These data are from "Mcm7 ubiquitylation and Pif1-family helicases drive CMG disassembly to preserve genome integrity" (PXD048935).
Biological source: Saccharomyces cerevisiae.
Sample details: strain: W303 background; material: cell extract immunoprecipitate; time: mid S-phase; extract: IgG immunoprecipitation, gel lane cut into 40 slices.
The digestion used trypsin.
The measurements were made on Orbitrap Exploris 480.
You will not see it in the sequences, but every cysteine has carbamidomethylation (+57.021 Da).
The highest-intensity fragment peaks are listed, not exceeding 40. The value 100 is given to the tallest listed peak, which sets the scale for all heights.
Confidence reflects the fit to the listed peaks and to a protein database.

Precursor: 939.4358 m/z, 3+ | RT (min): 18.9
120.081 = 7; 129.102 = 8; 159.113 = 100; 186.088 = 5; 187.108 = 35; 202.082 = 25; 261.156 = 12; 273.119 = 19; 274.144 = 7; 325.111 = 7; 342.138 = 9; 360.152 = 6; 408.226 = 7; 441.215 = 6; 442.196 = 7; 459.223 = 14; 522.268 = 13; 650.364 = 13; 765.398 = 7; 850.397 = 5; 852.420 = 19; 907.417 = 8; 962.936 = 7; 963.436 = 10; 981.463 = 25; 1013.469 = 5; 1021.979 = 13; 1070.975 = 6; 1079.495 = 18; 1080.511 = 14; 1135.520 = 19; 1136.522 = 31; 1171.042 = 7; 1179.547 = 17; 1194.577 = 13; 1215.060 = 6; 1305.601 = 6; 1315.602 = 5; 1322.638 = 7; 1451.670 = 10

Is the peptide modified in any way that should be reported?
No modifications to list.

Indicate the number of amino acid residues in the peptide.
It has 25 residues.

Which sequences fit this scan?
SVSNASLDTQNTFEQNVESDKNFNK
Estimated probability: 99%

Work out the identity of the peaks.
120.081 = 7 imm F; 129.102 = 8 y1-H2O; 159.113 = 100 a2; 186.088 = 5 internal-NA; 187.108 = 35 b2; 202.082 = 25 internal-SN; 261.156 = 12 y2; 273.119 = 19 internal-SNA; 274.144 = 7 b3; 325.111 = 7 n/a; 342.138 = 9 n/a; 360.152 = 6 internal-SNAS; 408.226 = 7 y3; 441.215 = 6 b5-H2O; 442.196 = 7 b5-NH3; 459.223 = 14 b5; 522.268 = 13 y4; 650.364 = 13 y5; 765.398 = 7 y6; 850.397 = 5 y14(2+); 852.420 = 19 y7; 907.417 = 8 y15(2+); 962.936 = 7 y16-NH3(2+); 963.436 = 10 y8-H2O; 981.463 = 25 y8; 1013.469 = 5 y17-NH3(2+); 1021.979 = 13 y17(2+); 1070.975 = 6 y18-NH3(2+); 1079.495 = 18 y18(2+); 1080.511 = 14 y9; 1135.520 = 19 n/a; 1136.522 = 31 n/a; 1171.042 = 7 y20-NH3(2+); 1179.547 = 17 y20(2+); 1194.577 = 13 y10; 1215.060 = 6 y21(2+); 1305.601 = 6 y11-NH3; 1315.602 = 5 y23(2+); 1322.638 = 7 y11; 1451.670 = 10 y12

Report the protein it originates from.
mRNA-binding protein PUF3 (PUF3, Q07807), residues 205 to 229.

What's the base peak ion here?
m/z 159.113 is assigned as a2, that is, the first 2 residues (SV), charge 1+, minus CO.

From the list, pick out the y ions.
y2, y3, y4, y5, y6, y7, y8, y9, y10, y11, y12, y14, y15, y17, y18, y20, y21 and y23.